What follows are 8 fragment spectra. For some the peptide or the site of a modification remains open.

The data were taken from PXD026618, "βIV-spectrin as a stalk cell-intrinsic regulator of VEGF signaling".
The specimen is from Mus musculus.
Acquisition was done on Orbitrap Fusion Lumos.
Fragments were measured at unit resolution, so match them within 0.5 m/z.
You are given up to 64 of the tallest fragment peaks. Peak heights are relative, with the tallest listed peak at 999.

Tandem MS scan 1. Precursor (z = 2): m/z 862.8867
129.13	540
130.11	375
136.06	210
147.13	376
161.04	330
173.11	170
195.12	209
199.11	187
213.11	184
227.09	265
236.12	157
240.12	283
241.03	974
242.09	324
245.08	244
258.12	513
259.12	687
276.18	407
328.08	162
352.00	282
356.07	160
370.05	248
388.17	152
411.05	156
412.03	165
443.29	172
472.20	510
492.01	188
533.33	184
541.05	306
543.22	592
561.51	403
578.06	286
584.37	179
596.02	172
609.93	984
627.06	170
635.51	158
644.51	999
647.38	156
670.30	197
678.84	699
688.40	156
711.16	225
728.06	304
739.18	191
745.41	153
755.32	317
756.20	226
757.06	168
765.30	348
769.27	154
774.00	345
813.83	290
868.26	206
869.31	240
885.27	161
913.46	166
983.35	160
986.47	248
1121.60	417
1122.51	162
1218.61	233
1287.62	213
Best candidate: TAS(+79.97)PS(+79.97)PLRPDAPVEK
ID confidence: 98%
Formula: C68H115N19O29P2
Neutral mass: 1723.759 Da
Ion assignments:
y1 147.13
y2 276.18
y4 472.20
y5 543.22
y7 755.32
y10 1121.60
y10²⁺ 561.51
b2 173.11
y1-H2O 129.13
y2-H2O 258.12
y12-H3PO4 1287.62
y13-H3PO4²⁺ 728.06
y12-H3PO4²⁺ or y11²⁺ 644.51
p-H3PO4²⁺ 813.83
y10 13C 1122.51

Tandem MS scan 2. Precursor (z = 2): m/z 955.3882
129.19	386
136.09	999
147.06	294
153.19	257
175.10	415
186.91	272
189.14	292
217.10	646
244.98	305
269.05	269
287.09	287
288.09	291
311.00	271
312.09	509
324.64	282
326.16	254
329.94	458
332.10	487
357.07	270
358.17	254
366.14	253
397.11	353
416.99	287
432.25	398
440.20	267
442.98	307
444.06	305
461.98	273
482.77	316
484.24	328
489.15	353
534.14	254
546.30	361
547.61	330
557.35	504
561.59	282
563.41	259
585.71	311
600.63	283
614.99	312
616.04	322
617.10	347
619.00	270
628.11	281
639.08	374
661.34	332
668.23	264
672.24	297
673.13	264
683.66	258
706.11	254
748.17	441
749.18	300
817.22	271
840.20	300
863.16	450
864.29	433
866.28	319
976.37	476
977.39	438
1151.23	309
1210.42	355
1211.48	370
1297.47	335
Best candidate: TDAS(+79.97)SASSFLDSDELER
ID confidence: 45%
Not ruled out: TDASS(+79.97)ASSFLDSDELER (35%); TDASSAS(+79.97)SFLDSDELER (15%)
Neutral mass: 1908.762 Da
Ion assignments (first sequence):
y1 175.10
y3 416.99
y4 546.30
y5 661.34
y6 748.17
y7 863.16
y8 976.37
y10 1210.42
y11 1297.47
b2 217.10
b3 288.09
y2-NH3 287.09
b4-H3PO4 357.07
a2 189.14
a7 672.24

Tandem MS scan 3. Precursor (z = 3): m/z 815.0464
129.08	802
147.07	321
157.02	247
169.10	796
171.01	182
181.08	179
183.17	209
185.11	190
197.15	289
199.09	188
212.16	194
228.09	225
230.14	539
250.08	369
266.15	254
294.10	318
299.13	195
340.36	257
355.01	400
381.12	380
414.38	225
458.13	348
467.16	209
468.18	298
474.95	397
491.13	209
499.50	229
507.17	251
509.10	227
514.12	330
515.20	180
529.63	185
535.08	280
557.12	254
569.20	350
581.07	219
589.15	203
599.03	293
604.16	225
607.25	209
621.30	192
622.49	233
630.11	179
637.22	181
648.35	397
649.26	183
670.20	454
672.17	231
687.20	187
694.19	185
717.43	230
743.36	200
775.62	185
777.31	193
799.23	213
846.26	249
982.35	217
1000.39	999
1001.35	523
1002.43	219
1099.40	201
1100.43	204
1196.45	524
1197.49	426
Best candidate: EPTKPLES(+79.97)PTSPVSNETTSSFK
ID confidence: 65%
Not ruled out: EPTKPLESPTS(+79.97)PVSNETTSSFK (25%)
Neutral mass: 2442.117 Da
Ion assignments (first sequence):
y1 147.07
y2 294.10
y3 381.12
y4 468.18
y5 569.20
y6 670.20
y7 799.23
y9 1000.39
y10 1099.40
y11 1196.45
y11²⁺ 599.03
y1-H2O 129.08
y9-H2O 982.35
b7-H2O 777.31
a2 199.09
y9 13C 1001.35
y11 13C 1197.49

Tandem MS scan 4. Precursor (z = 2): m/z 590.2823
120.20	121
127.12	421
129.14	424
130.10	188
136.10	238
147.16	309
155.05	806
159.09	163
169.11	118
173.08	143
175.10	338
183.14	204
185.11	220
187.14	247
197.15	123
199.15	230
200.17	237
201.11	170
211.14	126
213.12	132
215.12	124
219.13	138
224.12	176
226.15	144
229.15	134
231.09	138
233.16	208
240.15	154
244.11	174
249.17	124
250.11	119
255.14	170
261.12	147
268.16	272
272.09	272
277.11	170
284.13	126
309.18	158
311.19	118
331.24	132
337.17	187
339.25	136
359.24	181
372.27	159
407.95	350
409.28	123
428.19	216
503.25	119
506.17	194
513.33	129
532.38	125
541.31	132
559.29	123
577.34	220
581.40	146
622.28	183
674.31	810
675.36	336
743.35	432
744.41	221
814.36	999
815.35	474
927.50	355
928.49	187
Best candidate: GPLAS(+79.97)PAFSPR
ID confidence: 99%
Formula: C50H79N14O17P
Neutral mass: 1178.550 Da
Ion assignments:
y1 175.10
y2 272.09
y3 359.24
y5 577.34
y6 674.31
b2 155.05
b3 268.16
b4 339.25
y2-NH3 255.14
y5-H2O 559.29
y7-H3PO4 743.35
y8-H3PO4 814.36
y8-H3PO4²⁺ 407.95
y9-H3PO4 927.50
a2 127.12
a3 240.15
a4 311.19
b5 or y4 506.17
p-H3PO4²⁺ 541.31
p-H2O²⁺ 581.40
immonium F 120.20
y6 13C 675.36
y7-H3PO4 13C 744.41
y8-H3PO4 13C 815.35
y9-H3PO4 13C 928.49

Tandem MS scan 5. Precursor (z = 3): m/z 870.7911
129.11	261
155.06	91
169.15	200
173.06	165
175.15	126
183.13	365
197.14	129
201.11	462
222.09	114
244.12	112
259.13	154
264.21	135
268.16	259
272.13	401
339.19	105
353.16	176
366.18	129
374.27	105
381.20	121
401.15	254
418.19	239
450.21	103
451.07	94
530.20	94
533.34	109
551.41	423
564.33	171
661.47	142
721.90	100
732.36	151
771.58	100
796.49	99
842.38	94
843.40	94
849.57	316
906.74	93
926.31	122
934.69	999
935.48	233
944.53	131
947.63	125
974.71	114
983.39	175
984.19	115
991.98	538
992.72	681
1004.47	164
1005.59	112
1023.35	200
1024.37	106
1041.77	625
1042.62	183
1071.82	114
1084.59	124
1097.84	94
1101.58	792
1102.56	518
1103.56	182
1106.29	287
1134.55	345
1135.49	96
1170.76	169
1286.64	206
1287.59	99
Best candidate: AETS(+79.97)PPPVAAKPVALPGSQGTSLNLK
ID confidence: 90%
Not ruled out: AET(+79.97)SPPPVAAKPVALPGSQGTSLNLK (5%)
Formula: C112H189N30O39P
Neutral mass: 2609.351 Da
Ion assignments (first sequence):
y3 374.27
y4²⁺ 244.12
y7 732.36
y9 947.63
y10 1004.47
y11 1101.58
y11²⁺ 551.41
y19²⁺ 926.31
y20²⁺ 974.71
y21²⁺ 1023.35
y22²⁺ 1071.82
b2 201.11
y1-H2O 129.11
y8-NH3 843.40
y11-NH3 1084.59
y23-H3PO4²⁺ 1106.29
b2-H2O 183.13
b10-H2O 983.39
a2 173.06
y8-H2O or b8-NH3 842.38
y10 13C 1005.59
y11 13C 1102.56

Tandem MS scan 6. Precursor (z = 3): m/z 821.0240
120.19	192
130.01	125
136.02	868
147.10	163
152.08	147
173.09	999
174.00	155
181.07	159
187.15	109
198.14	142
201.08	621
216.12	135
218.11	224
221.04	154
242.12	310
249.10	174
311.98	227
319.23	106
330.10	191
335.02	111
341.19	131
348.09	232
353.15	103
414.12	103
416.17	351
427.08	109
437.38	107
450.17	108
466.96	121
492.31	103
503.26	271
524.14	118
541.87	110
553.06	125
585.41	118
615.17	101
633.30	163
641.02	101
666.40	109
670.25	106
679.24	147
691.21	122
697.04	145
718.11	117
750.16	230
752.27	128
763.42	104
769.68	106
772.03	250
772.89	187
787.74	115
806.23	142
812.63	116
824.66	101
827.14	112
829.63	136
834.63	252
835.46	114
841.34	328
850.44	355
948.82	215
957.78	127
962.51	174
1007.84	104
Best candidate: unidentified
Neutral mass: 2460.050 Da

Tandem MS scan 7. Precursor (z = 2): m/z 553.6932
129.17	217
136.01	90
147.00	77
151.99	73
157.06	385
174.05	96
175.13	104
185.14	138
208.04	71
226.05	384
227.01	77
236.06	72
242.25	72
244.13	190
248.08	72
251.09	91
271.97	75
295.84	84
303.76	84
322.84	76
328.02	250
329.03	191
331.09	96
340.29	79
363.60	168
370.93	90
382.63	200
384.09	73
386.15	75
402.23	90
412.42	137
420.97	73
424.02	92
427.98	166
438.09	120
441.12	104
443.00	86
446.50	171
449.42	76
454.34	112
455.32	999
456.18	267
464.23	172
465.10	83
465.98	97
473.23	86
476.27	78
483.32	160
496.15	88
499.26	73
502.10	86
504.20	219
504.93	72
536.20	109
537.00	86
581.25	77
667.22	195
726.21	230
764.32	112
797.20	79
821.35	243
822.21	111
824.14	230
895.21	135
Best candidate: LAGS(+79.97)GDDS(+79.97)PK
ID confidence: 99%
Formula: C38H65N11O23P2
Neutral mass: 1105.372 Da
Ion assignments:
y1 147.00
y2 244.13
b2 185.14
b3 242.25
b5 465.98
b6 581.25
y1-H2O 129.17
y2-H2O 226.05
y7-H3PO4²⁺ 384.09
y8-H3PO4 824.14
y9-H3PO4 895.21
b6-H3PO4 483.32
a2 157.06

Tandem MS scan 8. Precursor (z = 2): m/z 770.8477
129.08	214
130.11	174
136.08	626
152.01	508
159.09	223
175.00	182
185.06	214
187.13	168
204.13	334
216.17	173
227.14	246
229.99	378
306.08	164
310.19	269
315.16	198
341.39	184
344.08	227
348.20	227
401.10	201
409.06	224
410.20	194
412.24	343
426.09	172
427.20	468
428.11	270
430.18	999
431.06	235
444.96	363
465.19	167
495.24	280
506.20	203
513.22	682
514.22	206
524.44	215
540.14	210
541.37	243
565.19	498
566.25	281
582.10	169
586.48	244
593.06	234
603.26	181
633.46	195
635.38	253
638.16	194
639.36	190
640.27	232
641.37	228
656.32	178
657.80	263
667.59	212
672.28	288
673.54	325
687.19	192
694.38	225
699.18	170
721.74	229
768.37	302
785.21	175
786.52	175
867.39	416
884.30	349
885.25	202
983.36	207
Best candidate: NDNTLVVSST(+79.97)PEGK
ID confidence: 80%
Not ruled out: NDNTLVVSS(+79.97)TPEGK (10%); NDNTLVVS(+79.97)STPEGK (5%)
Neutral mass: 1539.681 Da
Ion assignments (first sequence):
y2 204.13
y4 430.18
y7 785.21
y8 884.30
y9 983.36
y12²⁺ 656.32
b2 229.99
b3 344.08
y1-H2O 129.08
y3-H2O 315.16
y5-H3PO4 513.22
y7-H3PO4 687.19
b4-H2O 427.20
b5-H2O 540.14
b6-NH3 640.27
y4 13C 431.06
y5-H3PO4 13C 514.22
y8 13C 885.25